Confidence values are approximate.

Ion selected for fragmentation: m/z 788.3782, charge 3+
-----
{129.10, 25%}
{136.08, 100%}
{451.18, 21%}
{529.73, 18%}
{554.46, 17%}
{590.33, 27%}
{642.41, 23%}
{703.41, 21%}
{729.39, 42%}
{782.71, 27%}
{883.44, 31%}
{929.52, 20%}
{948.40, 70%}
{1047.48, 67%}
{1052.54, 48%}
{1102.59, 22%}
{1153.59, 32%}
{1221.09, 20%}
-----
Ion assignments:
y1-H2O	129.10
imm. Y	136.08
y4	590.33
y5	703.41
parent-NH3 3+	782.71
b8	948.40
b9	1047.48
y8	1052.54
y9	1153.59
Assignment: TMDRTIDDVYTADYLWEKK - fairly confident, 90%
Modified residues: none | Molecular formula: C105H159N25O35S | Mass error: -1.0 ppm | Intensity explained: 66% | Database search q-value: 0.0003 | Protein: fructose-bisphosphate aldolase (CPZ25_019360, A0A4P9CCH4) | Observed mass: 2362.113 Da | Order not shown by the fragments: T1-D8, A12-Y14, W16-K19

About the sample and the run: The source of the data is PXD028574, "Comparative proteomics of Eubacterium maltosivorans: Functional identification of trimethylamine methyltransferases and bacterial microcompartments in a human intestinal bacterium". Sample from Eubacterium maltosivorans. Conditions of this sample: material: cells; medium: basal medium with 2.5 g/L peptone and 2.5 g/L yeast extract; treatment: carnitine; dose: 20 mM; time: late exponential phase. For digestion, trypsin was used. Setup: Orbitrap Exploris 480, HCD.